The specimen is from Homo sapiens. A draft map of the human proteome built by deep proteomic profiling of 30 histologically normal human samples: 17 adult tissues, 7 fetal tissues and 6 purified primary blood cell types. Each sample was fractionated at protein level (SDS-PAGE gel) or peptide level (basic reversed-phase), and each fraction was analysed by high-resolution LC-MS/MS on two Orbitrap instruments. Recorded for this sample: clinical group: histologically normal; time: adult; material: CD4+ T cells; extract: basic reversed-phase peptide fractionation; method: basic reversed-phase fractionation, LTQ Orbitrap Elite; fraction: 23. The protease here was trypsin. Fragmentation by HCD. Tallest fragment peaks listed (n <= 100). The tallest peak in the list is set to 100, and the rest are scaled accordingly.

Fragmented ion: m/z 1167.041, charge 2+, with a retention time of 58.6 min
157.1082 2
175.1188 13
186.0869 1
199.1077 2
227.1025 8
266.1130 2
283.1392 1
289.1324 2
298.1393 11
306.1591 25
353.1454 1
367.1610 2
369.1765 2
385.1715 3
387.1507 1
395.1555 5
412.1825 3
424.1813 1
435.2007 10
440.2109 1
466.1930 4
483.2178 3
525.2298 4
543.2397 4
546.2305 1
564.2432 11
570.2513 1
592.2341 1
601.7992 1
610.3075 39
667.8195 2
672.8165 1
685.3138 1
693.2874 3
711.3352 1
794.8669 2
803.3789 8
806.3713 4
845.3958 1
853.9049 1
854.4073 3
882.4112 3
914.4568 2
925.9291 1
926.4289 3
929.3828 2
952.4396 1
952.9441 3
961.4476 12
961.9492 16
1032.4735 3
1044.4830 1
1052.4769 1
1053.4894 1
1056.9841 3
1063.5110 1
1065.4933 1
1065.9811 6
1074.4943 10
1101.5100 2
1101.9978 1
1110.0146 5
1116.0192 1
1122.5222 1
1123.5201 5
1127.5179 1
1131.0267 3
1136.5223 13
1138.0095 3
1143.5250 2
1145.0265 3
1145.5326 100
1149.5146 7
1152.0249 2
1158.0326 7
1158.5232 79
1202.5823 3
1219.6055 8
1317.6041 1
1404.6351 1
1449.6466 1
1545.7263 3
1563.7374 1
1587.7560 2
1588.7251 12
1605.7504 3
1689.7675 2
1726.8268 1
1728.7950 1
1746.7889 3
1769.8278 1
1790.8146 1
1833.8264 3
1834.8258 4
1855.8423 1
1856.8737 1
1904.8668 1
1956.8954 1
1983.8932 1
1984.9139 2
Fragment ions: 175.12 is y1 | 306.16 is y2 | 435.20 is y3 | 564.24 is y4 | 693.29 is y5 | 806.37 is y6 | 1219.61 is y10 | 667.82 is y11^2 | 711.34 is y12^2 | 1605.75 is y14 | 803.38 is y14^2 | 853.90 is y15^2 | 882.41 is y16^2 | 925.93 is y17^2 | 961.45 is y18^2 | 1074.49 is y20^2 | 1110.01 is y21^2 | 186.09 is b2 | 283.14 is b3 | 412.18 is b4 | 483.22 is b5 | 570.25 is b6 | 1769.83 is b18 | 157.11 is y1-18 | 289.13 is y2-17 | 546.23 is y4-18 | 1032.47 is y8-17 | 1202.58 is y10-17 | 1317.60 is y11-17 | 1404.64 is y12-17 | 1588.73 is y14-17 | 794.87 is y14-17^2 | 1689.77 is y15-17 | 845.40 is y15-17^2 | 1746.79 is y16-17 | 1833.83 is y17-17 | 1904.87 is y18-17 | 952.44 is y18-18^2 | 1065.49 is y20-18^2 | 1065.98 is y20-17^2 | 1101.51 is y21-17^2 | 1158.03 is p-18^2 | 1158.52 is p-17^2 | 199.11 is TP internal | 227.10 is PE internal | 298.14 is APE internal | 369.18 is APEA internal | 385.17 is PEAS internal | 387.15 is PSSD internal | 543.24 is PEASGT internal | 854.41 is y15^2+i | 926.43 is y17^2+i | 952.94 is y18-18^2+i | 961.95 is y18^2+i | 1834.83 is y17-17+i
Putative peptide: [+43.0058]-AAPEASGTPSSDAVSRLEEEMR (99%)
Modified residues: carbamylation on the N-terminus
Molecular formula: C93H153N29O39S
Monoisotopic mass: 2332.0601 Da
Bond coverage: 17 of 21
Protein match: Coronin-1A (CORO1A, P31146)
Protein's organism: Homo sapiens
Order taken from the database: P9-S10, A13-R16